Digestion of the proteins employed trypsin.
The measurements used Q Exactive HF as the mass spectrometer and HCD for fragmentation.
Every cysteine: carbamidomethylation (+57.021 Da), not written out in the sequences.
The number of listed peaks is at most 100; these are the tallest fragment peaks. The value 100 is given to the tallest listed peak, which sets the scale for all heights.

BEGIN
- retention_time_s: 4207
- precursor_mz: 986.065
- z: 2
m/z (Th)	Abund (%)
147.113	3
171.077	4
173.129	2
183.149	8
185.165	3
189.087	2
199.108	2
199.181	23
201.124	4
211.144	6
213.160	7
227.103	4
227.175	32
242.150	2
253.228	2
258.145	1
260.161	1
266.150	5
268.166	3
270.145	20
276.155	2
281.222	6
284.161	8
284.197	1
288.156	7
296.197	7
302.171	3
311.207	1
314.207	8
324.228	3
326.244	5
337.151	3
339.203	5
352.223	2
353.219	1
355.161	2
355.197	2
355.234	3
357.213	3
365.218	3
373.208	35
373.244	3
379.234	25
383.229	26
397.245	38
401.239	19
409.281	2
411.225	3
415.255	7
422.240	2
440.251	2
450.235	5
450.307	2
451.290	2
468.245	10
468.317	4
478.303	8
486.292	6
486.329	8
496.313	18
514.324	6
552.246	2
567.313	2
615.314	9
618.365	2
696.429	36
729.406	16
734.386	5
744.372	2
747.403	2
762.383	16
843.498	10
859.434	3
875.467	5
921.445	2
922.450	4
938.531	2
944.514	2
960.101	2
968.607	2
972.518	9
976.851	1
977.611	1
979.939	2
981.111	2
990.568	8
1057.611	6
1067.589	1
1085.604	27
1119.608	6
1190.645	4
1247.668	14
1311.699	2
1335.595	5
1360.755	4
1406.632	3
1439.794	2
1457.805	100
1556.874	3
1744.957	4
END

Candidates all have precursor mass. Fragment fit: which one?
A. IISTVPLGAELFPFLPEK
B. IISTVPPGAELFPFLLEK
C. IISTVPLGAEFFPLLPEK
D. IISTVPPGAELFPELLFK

Selected: C, IISTVPLGAEFFPLLPEK. Tally of matched b and y ions: 17 for A, 11 for B, 19 for C and 10 for D.

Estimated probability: 99%
Assigned peaks: y1 (147.113); int(ST-H2O) (171.077); int(IS-CO) (173.129); int(PL-CO) (183.149); int(ST) (189.087); int(PE-CO) (199.108); a2 (199.181); int(IS) (201.124); int(PL) (211.144); int(PE) (227.103); b2 (227.175); int(LGA) (242.150); y2-H2O (258.145); int(PLG) (268.166); int(STV-H2O) (270.145); y2 (276.155); int(IST-H2O) (284.161); int(STV) (288.156); b3-H2O (296.197); int(IST) (302.171); b3 (314.207); int(PLL) (324.228); int(PLGA) (339.203); y3-H2O (355.197); y3 (373.208); b4-H2O (397.245); int(ISTV) (401.239); b4 (415.255); int(PLGAE) (468.245); y4 (486.292); a5 (486.329); b5-H2O (496.313); b5 (514.324); int(PLGAEF) (615.314); y6 (696.429); y13++ (729.406); y7 (843.498); y8 (990.568); y9 (1119.608); y10 (1190.645); y11 (1247.668); y12 (1360.755); y13-H2O (1439.794); y13 (1457.805); y14 (1556.874); y16 (1744.957)